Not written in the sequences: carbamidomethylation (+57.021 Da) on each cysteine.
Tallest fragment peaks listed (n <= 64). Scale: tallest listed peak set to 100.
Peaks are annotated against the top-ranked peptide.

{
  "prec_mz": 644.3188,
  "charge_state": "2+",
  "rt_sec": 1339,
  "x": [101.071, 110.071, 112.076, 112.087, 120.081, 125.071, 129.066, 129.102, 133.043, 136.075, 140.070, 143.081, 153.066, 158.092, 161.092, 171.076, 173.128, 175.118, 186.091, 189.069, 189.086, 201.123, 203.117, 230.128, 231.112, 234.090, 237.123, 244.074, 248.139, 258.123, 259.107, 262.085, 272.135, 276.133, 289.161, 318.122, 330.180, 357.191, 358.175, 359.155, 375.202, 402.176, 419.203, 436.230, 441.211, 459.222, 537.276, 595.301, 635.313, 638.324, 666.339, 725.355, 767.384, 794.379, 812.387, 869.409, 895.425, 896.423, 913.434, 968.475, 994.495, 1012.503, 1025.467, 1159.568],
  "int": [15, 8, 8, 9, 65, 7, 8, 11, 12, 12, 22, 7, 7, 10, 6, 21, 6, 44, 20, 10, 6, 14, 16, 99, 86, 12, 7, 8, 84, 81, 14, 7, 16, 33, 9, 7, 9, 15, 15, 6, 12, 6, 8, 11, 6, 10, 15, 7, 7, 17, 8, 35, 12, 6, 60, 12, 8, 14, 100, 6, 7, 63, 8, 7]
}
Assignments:
- 913.434: y8
- 248.139: a2
- 258.123: b2-18
- 120.081: imm. F
- 1012.503: y9
- 812.387: y7
- 175.118: y1
- 725.355: y6
- 276.133: b2
- 171.076: TS-18 internal
- 638.324: y5
- 272.135: y2-17
- 101.071: a1
- 537.276: y4
- 357.191: b3-18
- 358.175: b3-17
- 201.123: VT internal
- 259.107: b2-17
- 375.202: b3
- 436.230: y3
- 158.092: y1-17
- 459.222: b4-17
- 289.161: y2
- 112.087: imm. R-17
- 419.203: y3-17
- 895.425: y8-18
- 635.313: p-18(2+)
- 1159.568: y10
- 994.495: y9-18
- 161.092: TS-28 internal
- 173.128: VT-28 internal
- 794.379: y7-18
- 189.086: TS internal
Interpretation: QFVTSSTTFNR
Assignment confidence: secure
Mods: none
Elemental formula: C56H86N16O19
Theoretical neutral mass: 1286.6255 Da
Mass error: -1.9 ppm
Share of listed intensity explained: 64%
Backbone bonds with an ion: 10 of 10
Neutral mass: 1286.623 Da
Likely also present: CTEETAFICR, 2+, precursor 643.78. Ions: b2 262.085, y4 595.301, y5 666.339, y6 767.384, y7 896.423, y8 1025.467

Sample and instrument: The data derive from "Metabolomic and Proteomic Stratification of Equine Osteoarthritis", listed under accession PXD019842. The sample under study is from Equus caballus. Sample conditions: material: synovial fluid; extract: ProteoMiner depleted. The peptides come from proteins digested with trypsin. These spectra were measured on Q Exactive.